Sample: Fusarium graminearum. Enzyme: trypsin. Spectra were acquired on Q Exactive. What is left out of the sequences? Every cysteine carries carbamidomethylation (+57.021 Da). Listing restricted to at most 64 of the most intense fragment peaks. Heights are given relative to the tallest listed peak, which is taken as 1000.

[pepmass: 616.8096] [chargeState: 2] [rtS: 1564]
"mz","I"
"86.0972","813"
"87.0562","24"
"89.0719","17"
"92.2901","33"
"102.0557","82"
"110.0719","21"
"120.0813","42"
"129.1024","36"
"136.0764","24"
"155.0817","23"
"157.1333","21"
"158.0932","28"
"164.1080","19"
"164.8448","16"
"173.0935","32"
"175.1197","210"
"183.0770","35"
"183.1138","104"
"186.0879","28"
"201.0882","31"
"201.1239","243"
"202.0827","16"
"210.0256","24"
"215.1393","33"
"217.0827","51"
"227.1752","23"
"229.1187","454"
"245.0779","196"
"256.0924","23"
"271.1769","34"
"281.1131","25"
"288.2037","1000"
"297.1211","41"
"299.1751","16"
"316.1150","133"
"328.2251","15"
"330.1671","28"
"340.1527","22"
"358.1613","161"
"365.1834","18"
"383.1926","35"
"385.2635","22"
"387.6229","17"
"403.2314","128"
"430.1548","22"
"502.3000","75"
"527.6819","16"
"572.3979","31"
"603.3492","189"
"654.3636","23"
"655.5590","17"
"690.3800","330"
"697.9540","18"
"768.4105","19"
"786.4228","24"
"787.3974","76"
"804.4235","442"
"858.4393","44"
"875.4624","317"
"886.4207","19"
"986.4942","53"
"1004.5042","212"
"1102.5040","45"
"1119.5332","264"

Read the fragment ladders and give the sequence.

For precursor m/z 616.8096 and charge 2+: neutral mass 1231.605 Da.

Here is the y series, read from the C-terminus and starting from water plus a proton (19.018):
y1 175.1197: +156.1019 = R
y2 288.2037: +113.0840 = L/I
y3 403.2314: +115.0277 = D
y4 502.3000: +99.0686 = V
y5 603.3492: +101.0492 = T
y6 690.3800: +87.0308 = S
y7 804.4235: +114.0435 = N
y8 875.4624: +71.0389 = A
y9 1004.5042: +129.0418 = E
y10 1119.5332: +115.0290 = D
Going from the last y ion to the whole peptide (MH+): 113.08 = L/I

The b ladder begins at 1.007 (a proton) and is read from the N-terminus:
b2 229.1187: +228.1114 = a gap that may be D + L/I, or E + V, or M + P (this step gives no order)
b3 358.1613: +129.0426 = E

The match is the peptide IDEANSTVDIR. Its calculated mass is 1231.604 Da. The mass differences alone cannot distinguish L from I.

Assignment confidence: 0.99
Labelled peaks: 175.1197: y(1) +R, 288.2037: y(2) +I, 403.2314: y(3) +D, 502.3000: y(4) +V, 603.3492: y(5) +T, 690.3800: y(6) +S, 804.4235: y(7) +N, 875.4624: y(8) +A, 1004.5042: y(9) +E, 1119.5332: y(10) +D, 229.1187: b(2) +ID, 358.1613: b(3) +E, 158.0932: y(1)-NH3, 271.1769: y(2)-NH3, 787.3974: y(7)-NH3, 858.4393: y(8)-NH3, 986.4942: y(9)-H2O, 1102.5040: y(10)-NH3, 340.1527: b(3)-H2O, 201.1239: a(2), 330.1671: a(3), 173.0935: internal EA-CO, 183.0770: internal EA-H2O, 186.0879: internal AN, 201.0882: internal EA, 202.0827: internal NS, 217.0827: internal DE-CO, 245.0779: internal DE, 316.1150: internal DEA, 430.1548: internal DEAN, 86.0972: immonium L/I, 87.0562: immonium N, 102.0557: immonium E